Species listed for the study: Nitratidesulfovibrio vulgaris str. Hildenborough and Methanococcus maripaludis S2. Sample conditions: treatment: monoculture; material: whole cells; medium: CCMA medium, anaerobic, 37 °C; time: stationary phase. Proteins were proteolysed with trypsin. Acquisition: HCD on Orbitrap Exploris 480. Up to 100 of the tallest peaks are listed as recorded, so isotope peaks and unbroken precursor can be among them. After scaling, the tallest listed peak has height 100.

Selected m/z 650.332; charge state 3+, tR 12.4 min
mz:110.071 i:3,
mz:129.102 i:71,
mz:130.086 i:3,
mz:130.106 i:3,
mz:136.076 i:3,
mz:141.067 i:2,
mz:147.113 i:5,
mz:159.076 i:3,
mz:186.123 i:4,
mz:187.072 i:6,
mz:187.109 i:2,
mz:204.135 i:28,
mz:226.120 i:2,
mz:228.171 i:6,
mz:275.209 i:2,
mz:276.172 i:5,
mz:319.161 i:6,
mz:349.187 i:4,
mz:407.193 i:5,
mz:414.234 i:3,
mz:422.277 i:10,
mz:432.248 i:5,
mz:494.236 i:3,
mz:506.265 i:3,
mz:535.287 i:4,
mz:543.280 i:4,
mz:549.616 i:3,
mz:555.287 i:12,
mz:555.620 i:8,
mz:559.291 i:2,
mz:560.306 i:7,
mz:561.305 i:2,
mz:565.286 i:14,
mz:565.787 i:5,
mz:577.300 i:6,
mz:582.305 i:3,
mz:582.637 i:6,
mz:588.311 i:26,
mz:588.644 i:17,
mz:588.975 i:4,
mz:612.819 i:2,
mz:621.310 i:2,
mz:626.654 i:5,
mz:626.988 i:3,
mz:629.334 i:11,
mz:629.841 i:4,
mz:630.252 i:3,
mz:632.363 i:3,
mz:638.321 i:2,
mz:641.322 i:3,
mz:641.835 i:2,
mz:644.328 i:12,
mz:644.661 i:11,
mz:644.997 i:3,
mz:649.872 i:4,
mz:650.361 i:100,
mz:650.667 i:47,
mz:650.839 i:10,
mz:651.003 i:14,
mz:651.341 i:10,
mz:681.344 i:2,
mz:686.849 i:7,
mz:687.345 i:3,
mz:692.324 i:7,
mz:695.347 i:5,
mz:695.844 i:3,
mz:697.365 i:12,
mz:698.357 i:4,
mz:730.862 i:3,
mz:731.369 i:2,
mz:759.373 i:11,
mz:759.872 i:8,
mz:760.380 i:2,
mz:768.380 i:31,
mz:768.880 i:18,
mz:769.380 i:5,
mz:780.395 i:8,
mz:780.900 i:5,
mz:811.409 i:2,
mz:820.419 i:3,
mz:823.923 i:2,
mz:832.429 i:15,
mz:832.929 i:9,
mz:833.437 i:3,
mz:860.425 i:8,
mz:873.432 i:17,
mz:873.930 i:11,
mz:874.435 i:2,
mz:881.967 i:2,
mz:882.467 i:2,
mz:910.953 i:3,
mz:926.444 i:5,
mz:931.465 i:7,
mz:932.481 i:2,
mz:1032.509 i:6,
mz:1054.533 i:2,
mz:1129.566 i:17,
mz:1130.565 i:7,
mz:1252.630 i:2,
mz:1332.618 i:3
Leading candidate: ADVKYDKPTAYHQLDGK
How sure: 99%
Other candidates: none
Modifications: none | Chemical formula: C87H133N23O28 | Explained intensity: 66% | Bond coverage: 16 of 16 | Organism: Methanococcus maripaludis | Residues the ladder does not order: none
Assigned peaks: 110.071: H immonium; 129.102: y1-H2O+; 130.086: y1-NH3+; 130.106: y1-H2O+ iso1; 136.076: Y immonium; 147.113: y1+; 159.076: a2+; 186.123: y2-H2O+; 187.072: b2+; 187.109: y2-NH3+; 204.135: y2+; 228.171: VK internal; 319.161: y3+; 349.187: y6++; 407.193: KYD internal; 414.234: b4+; 432.248: y4+; 494.236: HQLD internal; 506.265: DVKY internal; 535.287: KYDK internal; 543.280: y5-NH3+; 555.287: y14+++; 555.620: y14+++ iso1; 559.291: b5-H2O+; 560.306: y5+; 561.305: y5+ iso1; 565.286: y10++; 565.787: y10++ iso1; 577.300: b5+; 588.311: y15+++; 588.644: y15+++ iso1; 588.975: y15+++ iso2; 626.654: y16+++; 626.988: y16+++ iso1; 629.334: y11++; 629.841: y11++ iso1; 644.328: prec-H2O+++; 644.661: prec-H2O+++ iso1; 644.997: prec-H2O+++ iso2; 686.849: y12++; 687.345: y12++ iso1; 692.324: b6+; 695.347: b12++; 695.844: b12++ iso1; 697.365: y6+; 759.373: b13++; 759.872: b13++ iso1; 760.380: b13++ iso2; 768.380: y13++; 768.880: y13++ iso1; 769.380: y13++ iso2; 820.419: b7+; 823.923: y14-NH3++; 832.429: y14++; 832.929: y14++ iso1; 833.437: y14++ iso2; 860.425: y7+; 873.432: b15++; 873.930: b15++ iso1; 874.435: b15++ iso2; 881.967: y15++; 882.467: y15++ iso1; 931.465: y8+; 1032.509: y9+; 1129.566: y10+; 1130.565: y10+ iso1; 1252.630: b11+